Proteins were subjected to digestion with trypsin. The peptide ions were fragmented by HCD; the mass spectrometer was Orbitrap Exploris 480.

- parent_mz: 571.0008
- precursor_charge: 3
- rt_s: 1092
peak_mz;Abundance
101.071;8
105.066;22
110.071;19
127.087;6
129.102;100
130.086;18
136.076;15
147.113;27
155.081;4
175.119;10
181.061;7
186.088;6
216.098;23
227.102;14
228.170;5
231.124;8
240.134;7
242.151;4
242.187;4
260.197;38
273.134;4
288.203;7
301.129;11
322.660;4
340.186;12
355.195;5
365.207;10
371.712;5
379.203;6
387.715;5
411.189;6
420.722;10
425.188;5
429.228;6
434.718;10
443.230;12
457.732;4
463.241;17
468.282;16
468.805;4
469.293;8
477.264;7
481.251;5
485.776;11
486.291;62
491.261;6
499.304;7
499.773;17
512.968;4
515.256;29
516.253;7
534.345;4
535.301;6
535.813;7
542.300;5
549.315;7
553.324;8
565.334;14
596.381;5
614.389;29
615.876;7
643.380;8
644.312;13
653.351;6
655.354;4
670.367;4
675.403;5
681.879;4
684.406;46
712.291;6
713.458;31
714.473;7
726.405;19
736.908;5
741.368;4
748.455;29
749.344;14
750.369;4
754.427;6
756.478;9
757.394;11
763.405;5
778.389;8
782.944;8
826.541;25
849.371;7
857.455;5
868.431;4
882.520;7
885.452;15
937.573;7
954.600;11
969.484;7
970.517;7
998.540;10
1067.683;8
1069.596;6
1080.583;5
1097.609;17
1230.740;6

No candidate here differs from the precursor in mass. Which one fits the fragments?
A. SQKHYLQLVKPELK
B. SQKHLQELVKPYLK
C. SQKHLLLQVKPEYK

(A)
Looking at matched b and y ions, we get 27 for A, 10 for B and 8 for C.

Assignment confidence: 0.99
Fragment annotation: y1-H2O 129.10 | y4 486.29 | y11++ 684.41 | y2 260.20 | y6 713.46 | y12++ 748.46 | y5 614.39 | y1 147.11 | y7 826.54 | b2 216.10 | Imm-H 110.07 | b12++ 726.41 | y1-NH3 130.09 | b8++ 499.77 | b9 1097.61 | b4-H2O 463.24 | y4-H2O 468.28 | Imm-Y 136.08 | b7 885.45 | precursor-NH3+++ 565.33 | internal-PE 227.10 | b5 644.31 | b7++ 443.23 | internal-PEL 340.19 | y8 954.60 | b6 757.39 | internal-HY 301.13 | b8 998.54 | b7-NH3++ 434.72 | b13++ 782.94 | y9 1067.68 | y8-NH3++ 469.29 | Imm-Q 101.07 | y10++ 615.88 | y8-NH3 937.57 | y12+++ 499.30 | b9++ 549.32 | y10 1230.74 | b6++ 379.20 | b8-NH3++ 491.26 | y5-H2O 596.38 | internal-KPE 355.20 | b4 481.25 | y11-H2O++ 675.40 | b9-NH3 1080.58 | internal-VK 228.17 | internal-LQ 242.15 | internal-HY-CO 273.13 | y9++ 534.35 | b5++ 322.66 | y8-H2O++ 468.81 | y2-H2O 242.19 | b7-NH3 868.43
Probably co-isolated: GQYGHVVIDVKPNER, 3+, precursor 570.97. Ions: y1 175.12 | b2 186.09 | y4 515.26 | b7 741.37 | b9 969.48 | y9 1069.60